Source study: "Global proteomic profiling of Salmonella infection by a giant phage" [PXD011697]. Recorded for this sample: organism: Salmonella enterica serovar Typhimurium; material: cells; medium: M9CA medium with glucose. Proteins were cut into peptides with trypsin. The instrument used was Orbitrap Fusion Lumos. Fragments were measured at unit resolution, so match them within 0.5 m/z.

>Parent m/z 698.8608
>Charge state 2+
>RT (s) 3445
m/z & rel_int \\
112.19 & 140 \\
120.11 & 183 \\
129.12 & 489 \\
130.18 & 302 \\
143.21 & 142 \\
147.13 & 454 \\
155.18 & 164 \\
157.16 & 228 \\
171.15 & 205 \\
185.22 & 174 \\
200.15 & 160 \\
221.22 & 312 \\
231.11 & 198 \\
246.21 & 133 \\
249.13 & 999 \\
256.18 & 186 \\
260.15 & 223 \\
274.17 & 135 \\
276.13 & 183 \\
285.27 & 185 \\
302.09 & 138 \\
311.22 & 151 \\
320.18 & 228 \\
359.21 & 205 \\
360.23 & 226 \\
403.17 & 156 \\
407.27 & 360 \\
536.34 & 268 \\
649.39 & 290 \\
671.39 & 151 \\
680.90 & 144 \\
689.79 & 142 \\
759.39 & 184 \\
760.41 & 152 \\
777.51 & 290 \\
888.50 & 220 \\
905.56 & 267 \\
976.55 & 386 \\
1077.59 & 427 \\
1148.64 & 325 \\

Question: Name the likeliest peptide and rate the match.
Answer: M[+15.9949]TATAQQLEFLK
Probability: 99%

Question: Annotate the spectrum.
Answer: 120.11 = immonium F | 129.12 = y1-H2O | 147.13 = y1 | 221.22 = a2 | 231.11 = b2-H2O | 249.13 = b2 | 260.15 = y2 | 302.09 = b3-H2O | 320.18 = b3 | 403.17 = b4-H2O | 407.27 = y3 | 536.34 = y4 | 649.39 = y5 | 689.79 = precursor-H2O^2 | 759.39 = y6-H2O | 777.51 = y6 | 888.50 = y7-NH3 | 905.56 = y7 | 976.55 = y8 | 1077.59 = y9 | 1148.64 = y10

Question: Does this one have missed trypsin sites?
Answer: Zero missed sites.

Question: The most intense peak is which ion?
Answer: m/z 249.13 is assigned as b2, that is, the first 2 residues (MT), charge 1+.

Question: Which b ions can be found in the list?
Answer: b2 and b3.